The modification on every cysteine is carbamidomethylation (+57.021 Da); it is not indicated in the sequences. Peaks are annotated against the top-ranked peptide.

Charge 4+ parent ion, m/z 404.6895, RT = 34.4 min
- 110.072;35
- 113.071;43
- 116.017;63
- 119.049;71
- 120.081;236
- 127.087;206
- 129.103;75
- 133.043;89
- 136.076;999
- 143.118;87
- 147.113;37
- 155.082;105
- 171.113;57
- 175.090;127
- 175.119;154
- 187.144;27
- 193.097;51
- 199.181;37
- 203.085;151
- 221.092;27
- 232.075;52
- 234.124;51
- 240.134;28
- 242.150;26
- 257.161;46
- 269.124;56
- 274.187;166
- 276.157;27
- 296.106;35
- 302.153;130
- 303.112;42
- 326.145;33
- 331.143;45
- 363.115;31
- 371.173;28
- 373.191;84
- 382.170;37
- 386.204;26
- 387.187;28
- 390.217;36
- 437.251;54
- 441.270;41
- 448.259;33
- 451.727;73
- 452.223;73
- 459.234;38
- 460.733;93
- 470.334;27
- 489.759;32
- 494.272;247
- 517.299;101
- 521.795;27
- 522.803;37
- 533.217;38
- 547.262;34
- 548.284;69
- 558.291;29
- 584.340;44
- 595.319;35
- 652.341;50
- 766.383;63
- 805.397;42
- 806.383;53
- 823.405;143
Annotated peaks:
127.087 PG-CO internal
133.043 Imm-C(cam)
136.076 Imm-Y
143.118 VA-CO internal
155.082 PG internal
171.113 VA internal
175.090 a2
175.119 y1
193.097 GY-CO internal
203.085 b2
221.092 GY internal
232.075 AC internal
257.161 y2-NH3
269.124 PGN internal
274.187 y2
302.153 b3
326.145 PGNG internal
331.143 VAC internal
373.191 b4
437.251 y3
451.727 y9-H2O^2
452.223 y9-NH3^2
460.733 y9^2
494.272 y4
533.217 b5
595.319 y5
652.341 y6
766.383 y7
805.397 y8-H2O
806.383 y8-NH3
823.405 y8
Suggested sequence: AMVACYPGNGTGYVR (99%)
PTMs: only the fixed ones
Formula: C69H106N20O21S2
Calculated monoisotopic mass: 1614.7283 Da
Mass error: +0.4 ppm
Intensity explained: 70%
Backbone bonds with an ion: 13 of 14
Order not shown by the fragments: A1-M2

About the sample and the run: Organism of origin: Homo sapiens. The protein sample was treated with trypsin for digestion. Fragmentation | HCD.